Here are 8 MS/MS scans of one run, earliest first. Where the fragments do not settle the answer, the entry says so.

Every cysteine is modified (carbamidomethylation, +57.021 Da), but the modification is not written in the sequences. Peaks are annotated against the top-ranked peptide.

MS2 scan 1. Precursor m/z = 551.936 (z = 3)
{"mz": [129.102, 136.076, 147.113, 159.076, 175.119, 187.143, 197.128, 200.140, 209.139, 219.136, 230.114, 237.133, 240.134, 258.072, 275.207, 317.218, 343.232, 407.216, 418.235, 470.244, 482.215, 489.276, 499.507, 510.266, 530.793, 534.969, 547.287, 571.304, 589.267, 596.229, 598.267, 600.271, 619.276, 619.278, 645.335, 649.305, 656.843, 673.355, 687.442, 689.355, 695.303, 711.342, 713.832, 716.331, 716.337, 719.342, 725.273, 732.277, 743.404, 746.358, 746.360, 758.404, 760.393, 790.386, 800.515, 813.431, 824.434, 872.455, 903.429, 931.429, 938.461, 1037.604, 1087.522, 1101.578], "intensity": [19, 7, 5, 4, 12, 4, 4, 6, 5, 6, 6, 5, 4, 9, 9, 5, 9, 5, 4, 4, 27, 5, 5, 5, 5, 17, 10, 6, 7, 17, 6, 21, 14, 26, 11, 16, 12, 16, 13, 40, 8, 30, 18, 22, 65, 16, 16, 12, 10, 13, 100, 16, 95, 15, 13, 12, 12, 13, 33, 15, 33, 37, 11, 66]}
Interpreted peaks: 175.119 = y1; 200.140 = a2; 482.215 = y3; 619.276 = y4; 713.832 = y11++; 716.331 = y5; 938.461 = b8
Putative IDs:
1. NLIDRPNDPHCFR (fairly high)
Elemental formula: C70H108N24O21S; Matched intensity: 12%; Backbone bonds with an ion: 5 of 12; Measured neutral mass: 1652.786 Da

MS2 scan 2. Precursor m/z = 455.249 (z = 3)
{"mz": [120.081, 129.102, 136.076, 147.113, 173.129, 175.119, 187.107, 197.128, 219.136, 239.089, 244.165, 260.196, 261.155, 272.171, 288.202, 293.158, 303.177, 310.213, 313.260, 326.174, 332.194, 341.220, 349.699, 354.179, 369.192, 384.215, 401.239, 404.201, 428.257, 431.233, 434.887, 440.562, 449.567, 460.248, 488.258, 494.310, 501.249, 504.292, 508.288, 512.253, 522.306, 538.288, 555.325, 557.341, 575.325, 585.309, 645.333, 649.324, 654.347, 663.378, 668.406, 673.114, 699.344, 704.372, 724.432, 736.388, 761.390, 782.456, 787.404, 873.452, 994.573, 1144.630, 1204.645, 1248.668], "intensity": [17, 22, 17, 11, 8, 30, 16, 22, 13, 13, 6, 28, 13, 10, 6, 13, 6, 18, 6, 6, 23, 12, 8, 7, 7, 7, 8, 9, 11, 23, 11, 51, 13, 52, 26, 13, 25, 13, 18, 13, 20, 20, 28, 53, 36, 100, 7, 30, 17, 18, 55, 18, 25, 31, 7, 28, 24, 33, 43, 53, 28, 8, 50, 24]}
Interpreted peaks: 120.081 = imm F; 129.102 = y1-H2O; 147.113 = y1; 187.107 = y2-NH3; 261.155 = y3; 332.194 = y4; 460.248 = y6; 504.292 = b4; 575.325 = b5; 704.372 = b6; 787.404 = b7-H2O
Putative IDs:
1. RLFSAETVGAAGGK (high)
Elemental formula: C59H98N18O19; Matched intensity: 20%; Backbone bonds with an ion: 7 of 13; Measured neutral mass: 1362.725 Da

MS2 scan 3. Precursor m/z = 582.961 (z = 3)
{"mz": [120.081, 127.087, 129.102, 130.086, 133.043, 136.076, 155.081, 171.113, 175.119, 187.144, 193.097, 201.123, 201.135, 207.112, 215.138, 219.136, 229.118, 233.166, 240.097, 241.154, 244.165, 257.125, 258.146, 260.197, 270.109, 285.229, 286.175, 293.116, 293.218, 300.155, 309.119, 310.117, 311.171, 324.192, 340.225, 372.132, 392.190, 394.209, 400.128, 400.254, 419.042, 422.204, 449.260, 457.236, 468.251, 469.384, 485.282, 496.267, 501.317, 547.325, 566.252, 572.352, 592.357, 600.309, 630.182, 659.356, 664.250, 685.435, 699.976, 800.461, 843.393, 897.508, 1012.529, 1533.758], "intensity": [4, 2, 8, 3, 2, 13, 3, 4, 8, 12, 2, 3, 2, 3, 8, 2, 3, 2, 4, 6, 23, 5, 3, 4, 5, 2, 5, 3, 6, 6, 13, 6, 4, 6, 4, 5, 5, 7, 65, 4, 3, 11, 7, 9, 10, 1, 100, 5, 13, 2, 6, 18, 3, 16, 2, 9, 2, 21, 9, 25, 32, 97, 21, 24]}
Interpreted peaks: 136.076 = imm Y; 175.119 = y1; 187.144 = a2; 215.138 = b2; 286.175 = b3; 300.155 = internal AVE; 311.171 = internal PNV; 422.204 = y7++; 468.251 = y4-NH3; 485.282 = y4; 496.267 = b5-H2O; 600.309 = y5; 843.393 = y7
Putative IDs:
1. TLAVEYVQNEDPNVR (fairly high)
Elemental formula: C75H119N21O27; Matched intensity: 32%; Backbone bonds with an ion: 6 of 14; Measured neutral mass: 1745.861 Da

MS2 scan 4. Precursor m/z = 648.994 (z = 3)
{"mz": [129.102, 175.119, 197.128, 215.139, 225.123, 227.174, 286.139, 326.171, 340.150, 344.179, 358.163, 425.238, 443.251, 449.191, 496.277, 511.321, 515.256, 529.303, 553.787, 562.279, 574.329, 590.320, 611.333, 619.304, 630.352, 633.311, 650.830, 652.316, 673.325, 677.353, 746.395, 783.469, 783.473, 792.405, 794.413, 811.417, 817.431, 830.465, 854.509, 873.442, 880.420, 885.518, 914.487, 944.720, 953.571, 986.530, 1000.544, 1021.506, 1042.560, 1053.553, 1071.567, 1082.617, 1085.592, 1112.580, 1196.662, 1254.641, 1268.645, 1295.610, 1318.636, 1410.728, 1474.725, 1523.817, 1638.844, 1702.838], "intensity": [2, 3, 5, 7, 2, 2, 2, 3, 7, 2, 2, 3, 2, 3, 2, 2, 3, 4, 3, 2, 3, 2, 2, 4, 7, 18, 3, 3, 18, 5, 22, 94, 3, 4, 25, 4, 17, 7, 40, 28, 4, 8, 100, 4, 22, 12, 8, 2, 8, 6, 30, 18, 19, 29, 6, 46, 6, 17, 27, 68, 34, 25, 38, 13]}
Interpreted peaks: 175.119 = y1; 215.139 = a2; 225.123 = b2-H2O; 340.150 = b3-H2O; 358.163 = b3; 553.787 = y9++; 633.311 = b12-NH3++; 650.830 = y11-H2O++; 794.413 = y14++; 1042.560 = y9-CH4SO; 1254.641 = y11-CH4SO; 1318.636 = y11; 1410.728 = y13-CH4SO; 1474.725 = y13; 1523.817 = y14-CH4SO; 1638.844 = y15-CH4SO; 1702.838 = y15
Putative IDs:
1. EIDIGVPDETGRLEVM[Oxidation]R (fairly high)
Elemental formula: C81H137N23O30S; Matched intensity: 36%; Backbone bonds with an ion: 6 of 16; Measured neutral mass: 1943.960 Da

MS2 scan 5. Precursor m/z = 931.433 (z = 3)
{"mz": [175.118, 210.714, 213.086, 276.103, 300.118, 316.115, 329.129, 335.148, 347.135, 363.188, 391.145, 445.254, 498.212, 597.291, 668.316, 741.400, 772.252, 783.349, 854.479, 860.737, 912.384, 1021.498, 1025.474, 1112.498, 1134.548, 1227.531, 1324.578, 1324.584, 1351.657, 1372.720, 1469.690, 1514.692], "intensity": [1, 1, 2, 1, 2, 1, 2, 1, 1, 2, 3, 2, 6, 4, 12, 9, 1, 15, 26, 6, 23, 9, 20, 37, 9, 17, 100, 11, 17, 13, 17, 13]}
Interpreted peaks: 175.118 = y1; 213.086 = internal PD; 300.118 = internal PDS; 316.115 = internal GEE; 335.148 = y2; 445.254 = b4; 498.212 = y3; 668.316 = y5; 741.400 = b7; 783.349 = y6; 854.479 = b8; 912.384 = y7; 1025.474 = y8; 1112.498 = y9; 1227.531 = y10; 1324.584 = y11
Putative IDs:
1. LPPHPAQLPDSGEEPDSLEDAVYCR (high)
Elemental formula: C120H182N32O43S; Matched intensity: 48%; Backbone bonds with an ion: 13 of 24; Measured neutral mass: 2791.277 Da

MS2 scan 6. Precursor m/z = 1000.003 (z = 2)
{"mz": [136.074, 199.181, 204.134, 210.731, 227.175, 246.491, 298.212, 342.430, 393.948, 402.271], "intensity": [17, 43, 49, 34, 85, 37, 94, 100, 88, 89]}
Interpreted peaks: 199.181 = a2; 204.134 = y2; 227.175 = b2; 298.212 = b3; 402.271 = y4
Putative IDs:
1. LLAAGGGGEDEEGGALEAVVGK (low)
Measured neutral mass: 1997.991 Da

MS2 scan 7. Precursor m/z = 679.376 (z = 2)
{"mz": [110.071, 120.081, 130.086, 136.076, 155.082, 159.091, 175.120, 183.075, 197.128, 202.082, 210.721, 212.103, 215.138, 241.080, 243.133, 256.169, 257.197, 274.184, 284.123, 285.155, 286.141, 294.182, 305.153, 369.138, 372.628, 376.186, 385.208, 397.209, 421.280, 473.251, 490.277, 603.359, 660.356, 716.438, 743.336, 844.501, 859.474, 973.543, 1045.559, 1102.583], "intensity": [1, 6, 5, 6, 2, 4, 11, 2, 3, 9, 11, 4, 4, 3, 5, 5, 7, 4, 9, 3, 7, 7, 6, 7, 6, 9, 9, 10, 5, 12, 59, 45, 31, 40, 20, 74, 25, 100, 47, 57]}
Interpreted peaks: 120.081 = imm F; 175.120 = y1; 215.138 = internal LE-CO; 243.133 = internal LE; 256.169 = b3; 385.208 = b4; 473.251 = y4-NH3; 490.277 = y4; 603.359 = y5; 716.438 = y6; 844.501 = y7; 973.543 = y8; 1102.583 = y9
Putative IDs:
1. AALEEQLLPAFR (high)
Elemental formula: C62H100N16O18; Matched intensity: 62%; Backbone bonds with an ion: 7 of 11; Measured neutral mass: 1356.737 Da

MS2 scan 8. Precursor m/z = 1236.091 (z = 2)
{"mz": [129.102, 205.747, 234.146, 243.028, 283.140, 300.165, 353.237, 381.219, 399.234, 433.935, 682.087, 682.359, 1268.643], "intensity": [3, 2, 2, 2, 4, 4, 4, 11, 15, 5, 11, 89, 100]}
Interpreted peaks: 129.102 = y1-H2O; 234.146 = y2; 283.140 = b3-NH3; 300.165 = b3; 381.219 = y3; 399.234 = b4; 682.359 = y6; 1268.643 = y12
Putative IDs:
1. GNKVPNPEM[Oxidation]GYPGGIFDPFGFSK (fairly high)
Elemental formula: C114H163N27O33S; Matched intensity: 91%; Backbone bonds with an ion: 6 of 22; Measured neutral mass: 2470.167 Da

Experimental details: Taxon: Chlamydomonas reinhardtii. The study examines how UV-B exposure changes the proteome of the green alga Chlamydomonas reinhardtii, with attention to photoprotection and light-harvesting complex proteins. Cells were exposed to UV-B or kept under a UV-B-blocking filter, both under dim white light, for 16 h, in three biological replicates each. Cells disrupted with glass beads; membrane-enriched pellet solubilized in SDS/Laemmli, stacked in NuPAGE gel, in-gel trypsin digestion; nanoLC-MS/MS on a C18 column with 120-min gradient, Q Exactive HF, label-free. Peptides were produced with trypsin as the protease. What were the spectra measured on? Q Exactive HF.